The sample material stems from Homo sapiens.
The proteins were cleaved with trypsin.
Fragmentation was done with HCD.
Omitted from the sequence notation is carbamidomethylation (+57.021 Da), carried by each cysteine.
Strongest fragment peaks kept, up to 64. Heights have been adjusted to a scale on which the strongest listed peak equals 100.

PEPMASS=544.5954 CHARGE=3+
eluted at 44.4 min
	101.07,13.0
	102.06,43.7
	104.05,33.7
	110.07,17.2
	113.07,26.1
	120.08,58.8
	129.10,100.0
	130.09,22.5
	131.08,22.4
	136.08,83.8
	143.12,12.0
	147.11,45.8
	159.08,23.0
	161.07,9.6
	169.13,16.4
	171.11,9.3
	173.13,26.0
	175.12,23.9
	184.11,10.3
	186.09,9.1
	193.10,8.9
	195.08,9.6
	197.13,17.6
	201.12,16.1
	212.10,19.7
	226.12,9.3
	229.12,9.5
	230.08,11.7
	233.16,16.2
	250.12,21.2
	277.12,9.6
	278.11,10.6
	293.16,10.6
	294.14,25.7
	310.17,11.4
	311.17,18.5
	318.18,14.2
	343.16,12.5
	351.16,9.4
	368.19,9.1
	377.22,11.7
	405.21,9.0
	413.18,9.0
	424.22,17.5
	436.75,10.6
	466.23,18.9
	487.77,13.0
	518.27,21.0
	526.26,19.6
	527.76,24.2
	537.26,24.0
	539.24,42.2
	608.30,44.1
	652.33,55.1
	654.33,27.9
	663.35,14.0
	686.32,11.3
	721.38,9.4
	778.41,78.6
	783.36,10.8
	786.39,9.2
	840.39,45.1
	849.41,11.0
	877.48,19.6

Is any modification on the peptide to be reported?
No reportable modification.

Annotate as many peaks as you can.
  102.06 immonium E
  104.05 immonium M
  129.10 y1-H2O
  130.09 y1-NH3
  131.08 a2
  136.08 immonium Y
  147.11 y1
  159.08 b2
  310.17 y2
  343.16 int IDN
  424.22 y3
  539.24 y4
  652.33 y5
  663.35 b6
  783.36 y6
  840.39 y7
  849.41 b8

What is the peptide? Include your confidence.
ASVKNYEGMIDNYK
Probability: 99%

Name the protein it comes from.
Outer dense fiber protein 2 (ODF2, Q5BJF6), residues 534 to 547.

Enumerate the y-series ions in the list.
y1, y2, y3, y4, y5, y6 and y7.

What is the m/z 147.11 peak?
Assignment for m/z 147.11: y1, i.e. the last residue (K), charge 1+.

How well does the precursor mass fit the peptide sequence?
Referenced to the computed m/z of 544.5960, the error is -1.1 ppm.